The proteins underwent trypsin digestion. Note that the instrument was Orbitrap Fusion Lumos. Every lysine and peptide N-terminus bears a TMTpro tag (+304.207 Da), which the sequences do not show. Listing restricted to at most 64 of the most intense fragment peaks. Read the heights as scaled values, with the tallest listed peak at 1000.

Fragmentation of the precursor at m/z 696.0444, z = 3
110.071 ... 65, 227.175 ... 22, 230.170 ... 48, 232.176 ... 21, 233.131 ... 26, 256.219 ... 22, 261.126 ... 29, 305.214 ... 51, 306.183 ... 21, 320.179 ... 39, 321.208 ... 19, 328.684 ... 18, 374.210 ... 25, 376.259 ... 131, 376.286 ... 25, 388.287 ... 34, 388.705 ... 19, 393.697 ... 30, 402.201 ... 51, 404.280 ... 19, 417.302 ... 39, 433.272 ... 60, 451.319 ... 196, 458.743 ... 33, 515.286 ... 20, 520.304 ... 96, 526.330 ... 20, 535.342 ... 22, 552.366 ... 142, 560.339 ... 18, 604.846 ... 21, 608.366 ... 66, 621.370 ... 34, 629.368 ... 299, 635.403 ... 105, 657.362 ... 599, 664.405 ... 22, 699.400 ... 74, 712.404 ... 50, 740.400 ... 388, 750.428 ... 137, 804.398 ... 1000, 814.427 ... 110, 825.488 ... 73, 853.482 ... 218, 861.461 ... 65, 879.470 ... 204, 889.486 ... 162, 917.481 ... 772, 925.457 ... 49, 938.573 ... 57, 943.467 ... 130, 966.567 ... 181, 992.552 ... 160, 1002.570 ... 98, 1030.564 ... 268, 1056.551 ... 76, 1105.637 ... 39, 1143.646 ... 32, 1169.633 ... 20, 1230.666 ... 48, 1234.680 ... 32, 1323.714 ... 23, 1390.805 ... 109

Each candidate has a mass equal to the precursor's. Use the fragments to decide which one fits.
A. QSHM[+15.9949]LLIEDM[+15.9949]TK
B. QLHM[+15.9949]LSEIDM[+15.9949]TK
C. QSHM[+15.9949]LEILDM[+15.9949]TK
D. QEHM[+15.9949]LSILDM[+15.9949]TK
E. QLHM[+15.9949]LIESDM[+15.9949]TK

A
Tally of matched b and y ions: 14 for A, 7 for B, 10 for C, 5 for D and 5 for E.

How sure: 0.99
Peaks accounted for: Imm-H 110.071 | int. LL 227.175 | int. M[+15.9949]L-28 233.131 | int. M[+15.9949]L 261.126 | tag ion 305.214 | b3-18^2 320.179 | int. M[+15.9949]LL 374.210 | b4-18^2 393.697 | b1 433.272 | y1 451.319 | b2 520.304 | y2-17 535.342 | y2 552.366 | a3 629.368 | y3-64 635.403 | b3 657.362 | y3 699.400 | b4-64 740.400 | y4-64 750.428 | b4 804.398 | y4 814.427 | b5-64 853.482 | y5-64 879.470 | a5 889.486 | b5 917.481 | y5-18 925.457 | y5 943.467 | b6-64 966.567 | y6-64 992.552 | a6 1002.570 | b6 1030.564 | y6 1056.551 | y7-64 1105.637 | b7 1143.646 | y7 1169.633 | b9-64 1323.714